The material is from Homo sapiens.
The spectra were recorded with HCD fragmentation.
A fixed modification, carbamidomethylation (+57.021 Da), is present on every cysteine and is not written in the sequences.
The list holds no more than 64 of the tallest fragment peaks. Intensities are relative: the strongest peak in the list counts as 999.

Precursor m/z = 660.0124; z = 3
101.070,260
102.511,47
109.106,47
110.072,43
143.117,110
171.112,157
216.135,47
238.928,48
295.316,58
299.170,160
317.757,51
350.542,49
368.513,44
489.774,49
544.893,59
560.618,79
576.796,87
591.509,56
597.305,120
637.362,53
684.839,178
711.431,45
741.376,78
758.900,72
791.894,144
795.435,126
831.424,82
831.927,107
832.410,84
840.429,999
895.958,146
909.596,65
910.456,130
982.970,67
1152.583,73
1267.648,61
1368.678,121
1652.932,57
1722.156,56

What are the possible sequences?
VAQPTITDNKDGTVTVRY, very high

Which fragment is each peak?
- 840.429: y15(2+)
- 101.070: imm. Q
- 684.839: y12(2+)
- 299.170: b3
- 171.112: b2
- 895.958: y16-17(2+)
- 791.894: y14(2+)
- 910.456: y8
- 795.435: y7
- 1368.678: y12
- 143.117: a2
- 831.927: y15-17(2+)
- 576.796: y10(2+)
- 831.424: y15-18(2+)
- 560.618: y15(3+)
- 741.376: y13(2+)
- 1152.583: y10
- 1267.648: y11
- 637.362: y5